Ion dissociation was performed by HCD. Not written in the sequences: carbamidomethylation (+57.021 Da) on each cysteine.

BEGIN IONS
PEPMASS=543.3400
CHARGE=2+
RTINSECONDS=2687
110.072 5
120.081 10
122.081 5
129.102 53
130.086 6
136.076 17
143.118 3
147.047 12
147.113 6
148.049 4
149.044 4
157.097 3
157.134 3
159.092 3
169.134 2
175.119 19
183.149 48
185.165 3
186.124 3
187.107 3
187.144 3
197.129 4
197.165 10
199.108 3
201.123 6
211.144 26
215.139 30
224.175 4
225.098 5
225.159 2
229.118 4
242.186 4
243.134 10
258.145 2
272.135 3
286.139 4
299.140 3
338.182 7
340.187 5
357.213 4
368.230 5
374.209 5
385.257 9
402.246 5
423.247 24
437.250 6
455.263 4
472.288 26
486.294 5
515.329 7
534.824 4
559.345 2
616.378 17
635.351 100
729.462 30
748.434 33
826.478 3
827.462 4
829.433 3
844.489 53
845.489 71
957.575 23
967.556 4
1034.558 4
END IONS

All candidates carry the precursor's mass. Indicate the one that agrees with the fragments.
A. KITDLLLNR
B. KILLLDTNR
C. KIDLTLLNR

The answer is C. A count of matched b and y ions gives 6 for A, 4 for B and 9 for C.

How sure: confident, 99%
Ion assignments: y7 (844.489); y6 (729.462); y8 (957.575); y1 (175.119); y5 (616.378); y4 (515.329); b3-NH3 (340.187); y3 (402.246); prec-NH3(2+) (534.824); b2-H2O (224.175); b2 (242.186); y7-NH3 (827.462); b3 (357.213); y2-NH3 (272.135); y7-H2O (826.478); b2-NH3 (225.159)